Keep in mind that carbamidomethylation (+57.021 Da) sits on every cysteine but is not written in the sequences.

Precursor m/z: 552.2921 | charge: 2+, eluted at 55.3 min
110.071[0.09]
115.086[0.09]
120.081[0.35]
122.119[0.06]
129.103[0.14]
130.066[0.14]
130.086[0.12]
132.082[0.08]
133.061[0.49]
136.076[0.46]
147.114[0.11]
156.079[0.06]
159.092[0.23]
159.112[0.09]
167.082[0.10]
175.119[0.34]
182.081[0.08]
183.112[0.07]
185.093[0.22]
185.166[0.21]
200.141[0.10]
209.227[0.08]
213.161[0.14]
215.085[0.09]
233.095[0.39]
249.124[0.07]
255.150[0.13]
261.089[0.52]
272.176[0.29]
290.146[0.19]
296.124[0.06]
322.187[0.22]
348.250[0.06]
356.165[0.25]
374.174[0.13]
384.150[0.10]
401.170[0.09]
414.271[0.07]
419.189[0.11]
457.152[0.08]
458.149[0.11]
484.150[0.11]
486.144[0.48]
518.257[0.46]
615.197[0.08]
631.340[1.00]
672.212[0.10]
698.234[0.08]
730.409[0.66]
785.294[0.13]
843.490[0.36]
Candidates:
- EMLVIVEDR, probability 99%
Modified residues: none | Formula: C47H82N12O16S | Monoisotopic mass: 1102.5692 Da | Bond coverage: 7 of 8 | From protein: Cadherin-related family member 2 (CDHR2, Q9BYE9) | Taxon: Homo sapiens | Observed mass: 1102.570 Da
Assigned peaks:
175.12,y1+
290.15,y2+
419.19,y3+
518.26,y4+
631.34,y5+
730.41,y6+
843.49,y7+
261.09,b2+
374.17,b3+
356.17,b3-H2O+
233.10,a2+
185.17,LV-CO internal
213.16,LV internal

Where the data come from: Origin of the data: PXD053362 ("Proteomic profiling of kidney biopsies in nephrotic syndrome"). The sample was sourced from Homo sapiens. The sample: material: laser-microdissected kidney biopsy tissue (FFPE); clinical group: idiopathic nephrotic syndrome. The enzyme used for digestion was trypsin. Recorded with HCD fragmentation (instrument: Orbitrap Exploris 480).